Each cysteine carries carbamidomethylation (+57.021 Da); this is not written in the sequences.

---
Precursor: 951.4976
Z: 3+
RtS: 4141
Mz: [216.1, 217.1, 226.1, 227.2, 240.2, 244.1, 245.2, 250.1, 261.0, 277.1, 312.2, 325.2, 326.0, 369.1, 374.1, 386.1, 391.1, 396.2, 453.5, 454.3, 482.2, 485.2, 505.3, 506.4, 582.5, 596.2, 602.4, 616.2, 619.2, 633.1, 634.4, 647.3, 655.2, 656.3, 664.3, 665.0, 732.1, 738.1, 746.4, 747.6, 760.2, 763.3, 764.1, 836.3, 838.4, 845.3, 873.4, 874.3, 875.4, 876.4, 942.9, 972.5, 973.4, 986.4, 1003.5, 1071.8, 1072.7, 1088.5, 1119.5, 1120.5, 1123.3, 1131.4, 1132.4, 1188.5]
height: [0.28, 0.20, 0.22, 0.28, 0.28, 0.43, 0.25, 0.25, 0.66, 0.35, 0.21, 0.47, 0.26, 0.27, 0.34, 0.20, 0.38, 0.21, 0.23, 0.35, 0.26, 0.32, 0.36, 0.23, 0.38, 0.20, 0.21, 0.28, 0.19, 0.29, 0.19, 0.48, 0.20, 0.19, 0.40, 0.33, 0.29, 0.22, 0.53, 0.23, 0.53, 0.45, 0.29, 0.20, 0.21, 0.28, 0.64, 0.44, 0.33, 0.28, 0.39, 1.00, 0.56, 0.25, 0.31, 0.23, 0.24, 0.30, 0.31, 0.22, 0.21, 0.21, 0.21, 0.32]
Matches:
1. [Gln->pyro-Glu]-QGLIDHILVFENYPVQQEIQMLNK (confidence 99%)
Precursor error: +4.6 ppm
Share of listed intensity explained: 41%
Protein: Plipastatin synthase subunit D (ppsD, P94459)
Measured neutral mass: 2851.471 Da
Order not shown by the fragments: Q1-H6, E11-Y13, P14-Q16, I19-Q20, N23-K24
Peak labels:
261.0	y2
374.1	y3
482.2	a5
505.3	y4
647.3	b6
664.3	y11^2
746.4	y6
747.6	y6 M+1
760.2	b7
763.3	b13^2
873.4	b8
874.3	b8 M+1
875.4	y7
972.5	b9
973.4	b9 M+1
986.4	y8-17
1003.5	y8
1119.5	b10
1120.5	b10 M+1

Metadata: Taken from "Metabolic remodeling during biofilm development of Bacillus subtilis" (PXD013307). Organism of origin: Bacillus subtilis subsp. subtilis NCIB 3610 = ATCC 6051 = DSM 10. The sample: strain: NCIB 3610; material: pellicle biofilm cells; time: 32 h. Protease used: trypsin. Dissociation method: HCD. Fragment masses are of low resolution, good to about 0.5 m/z.